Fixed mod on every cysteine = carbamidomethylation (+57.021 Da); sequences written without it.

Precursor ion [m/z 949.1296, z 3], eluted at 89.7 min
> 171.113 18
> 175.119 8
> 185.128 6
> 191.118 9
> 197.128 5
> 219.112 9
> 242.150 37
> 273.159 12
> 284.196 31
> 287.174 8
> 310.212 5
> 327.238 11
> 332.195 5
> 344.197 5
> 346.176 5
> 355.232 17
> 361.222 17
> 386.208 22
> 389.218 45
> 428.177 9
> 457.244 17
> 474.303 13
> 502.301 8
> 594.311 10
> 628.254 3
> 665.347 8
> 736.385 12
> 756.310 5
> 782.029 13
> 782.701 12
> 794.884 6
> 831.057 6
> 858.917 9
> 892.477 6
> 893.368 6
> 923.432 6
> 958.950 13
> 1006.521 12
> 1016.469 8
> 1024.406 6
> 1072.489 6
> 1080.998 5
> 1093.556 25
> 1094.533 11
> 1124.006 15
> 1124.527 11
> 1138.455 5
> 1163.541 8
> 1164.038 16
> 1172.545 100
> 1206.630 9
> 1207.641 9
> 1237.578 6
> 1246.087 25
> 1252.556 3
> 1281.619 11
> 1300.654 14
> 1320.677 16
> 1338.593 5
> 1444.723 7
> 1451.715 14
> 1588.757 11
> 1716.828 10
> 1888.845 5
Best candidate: IGIAFPSQDAEGAHMNLSGGGVAAHAPNR (prob. 99%)
Modified residues: none
Calculated monoisotopic mass: 2844.3726 Da
Precursor mass error: -2.0 ppm
Explained intensity: 78%
Bond coverage: 22 of 28
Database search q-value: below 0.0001
Protein match: Ferric iron ABC transporter, periplasmic ferric iron-binding protein (SPO3287, Q5LNC5)
Location: 250-278
Residues whose order the peaks leave open: I1-G2, S7-Q8, G12-A13, G21-V22, P27-N28
Assignments: {"171.11": "b2", "175.12": "y1", "185.13": "int(IA)", "191.12": "int(AF-CO)", "219.11": "int(AF)", "242.15": "int(GIA)", "284.20": "b3", "327.24": "a4", "332.20": "int(IAF)", "355.23": "b4", "386.21": "y3", "389.22": "int(GIAF)", "428.18": "int(PSQD)", "457.24": "y4", "474.30": "a5", "502.30": "b5", "594.31": "y5", "628.25": "int(PSQDAE)", "665.35": "y6", "736.39": "y7", "794.88": "y16 2+", "858.92": "y18 2+", "892.48": "y9", "923.43": "y19 2+", "958.95": "y20 2+", "1006.52": "y11", "1016.47": "y21 2+", "1093.56": "y12", "1124.01": "y23 2+", "1163.54": "y24-H2O 2+", "1164.04": "y24-NH3 2+", "1172.55": "y24 2+", "1206.63": "y13", "1207.64": "y13 isotope", "1237.58": "y25-NH3 2+", "1246.09": "y25 2+", "1281.62": "y26 2+", "1320.68": "y14", "1451.72": "y15", "1588.76": "y16", "1716.83": "y18"}

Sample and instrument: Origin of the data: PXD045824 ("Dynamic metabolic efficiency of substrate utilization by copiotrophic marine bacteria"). Species listed for the study: Alteromonas macleodii and Ruegeria pomeroyi DSS-3. The sample: strain: DSS-3; material: cells; medium: acetate. The enzyme used for digestion was trypsin. Tandem mass spectra were obtained on Orbitrap Fusion.